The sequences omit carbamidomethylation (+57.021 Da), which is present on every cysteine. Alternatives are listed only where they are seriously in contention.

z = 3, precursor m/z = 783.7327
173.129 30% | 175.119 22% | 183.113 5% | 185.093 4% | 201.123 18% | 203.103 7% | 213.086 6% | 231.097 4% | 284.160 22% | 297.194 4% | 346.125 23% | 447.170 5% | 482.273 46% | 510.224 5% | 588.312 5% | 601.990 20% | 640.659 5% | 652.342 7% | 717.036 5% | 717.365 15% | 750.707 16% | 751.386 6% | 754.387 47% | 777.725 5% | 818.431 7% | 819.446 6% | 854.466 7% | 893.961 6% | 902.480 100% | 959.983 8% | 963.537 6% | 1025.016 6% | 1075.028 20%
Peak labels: [(175.119, "y1+ +R"), (963.537, "y8+"), (482.273, "y8++"), (588.312, "y10++ +PD"), (652.342, "y11++ +Q"), (754.387, "y13++ +GF"), (818.431, "y14++ +K"), (902.480, "y16++ +PA"), (959.983, "y17++ +D"), (1075.028, "y19++ +TE"), (750.707, "y20+++ +T"), (201.123, "b2+ +VT"), (717.365, "y12-NH3++"), (893.961, "y16-NH3++"), (183.113, "b2-H2O+"), (284.160, "b3-H2O+"), (173.129, "a2+"), (777.725, "p-H2O+++"), (185.093, "internal DP-CO"), (203.103, "internal TT"), (213.086, "internal DP"), (231.097, "internal TE"), (297.194, "internal PAK"), (346.125, "internal TED"), (447.170, "internal TTED")]
Top hit: VTTEDPAKGFQPDSGRIEVFR
Confidence: 0.90
Modified residues: none | Molecular formula: C103H161N29O34 | Calculated monoisotopic mass: 2348.1761 Da | Precursor mass error: +0.1 ppm | Matched intensity: 88% | Source protein: Pyruvate carboxylase 1 (pyc-1, O17732) | Order taken from the database: T3-E4, P6-A7, G9-F10, P12-D13, S14-F20

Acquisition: Taxonomy: Caenorhabditis elegans. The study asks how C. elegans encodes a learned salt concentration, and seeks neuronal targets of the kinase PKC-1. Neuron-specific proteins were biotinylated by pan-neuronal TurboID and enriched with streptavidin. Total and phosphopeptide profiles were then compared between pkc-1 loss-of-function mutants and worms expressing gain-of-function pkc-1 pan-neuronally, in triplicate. Experimental condition: material: whole animals, neuronal proteins labelled by TurboID; genotype: pan-neuronal pkc-1(A160E) gain of function; pan-neuronal TurboID; time: young adult; extract: streptavidin-enriched proteins, total peptides. Digestion of the proteins employed trypsin. Instrument and fragmentation method: Q Exactive HF, HCD.